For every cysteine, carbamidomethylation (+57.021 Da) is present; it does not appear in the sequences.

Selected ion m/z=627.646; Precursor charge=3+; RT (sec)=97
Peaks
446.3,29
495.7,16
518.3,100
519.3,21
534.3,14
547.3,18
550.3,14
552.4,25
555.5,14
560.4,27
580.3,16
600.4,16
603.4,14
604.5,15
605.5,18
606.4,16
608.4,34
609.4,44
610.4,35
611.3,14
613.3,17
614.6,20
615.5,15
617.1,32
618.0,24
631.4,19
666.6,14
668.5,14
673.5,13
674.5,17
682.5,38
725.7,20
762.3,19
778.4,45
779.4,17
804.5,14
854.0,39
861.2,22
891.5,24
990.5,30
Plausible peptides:
  NDM(+15.99)GLTNVEIM(+15.99)IPFVR 99%
PTMs: oxidation on M3 and oxidation on M11
Share of listed intensity explained: 55%
Backbone bonds with an ion: 8 of 15
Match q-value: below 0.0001
Precursor neutral mass: 1879.916 Da
What each peak is:
y7(2+)	446.3
b9(2+)	495.7
y4	518.3
y4 13C	519.3
b5	547.3
b10(2+)	552.4
y9(2+)	560.4
b11-H2O(2+) or y10(2+)	617.1
y5	631.4
b12-H2O(2+)	673.5
b12(2+)	682.5
b7	762.3
y6	778.4
y6 13C	779.4
b14(2+)	804.5
b15(2+)	854.0
y7	891.5
b9	990.5

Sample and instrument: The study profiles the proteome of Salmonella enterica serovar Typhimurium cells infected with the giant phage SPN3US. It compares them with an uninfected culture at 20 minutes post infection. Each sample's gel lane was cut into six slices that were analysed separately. Digested with trypsin. Acquired on LTQ Orbitrap Velos. Low-resolution MS/MS; allow 0.5 m/z on fragment masses.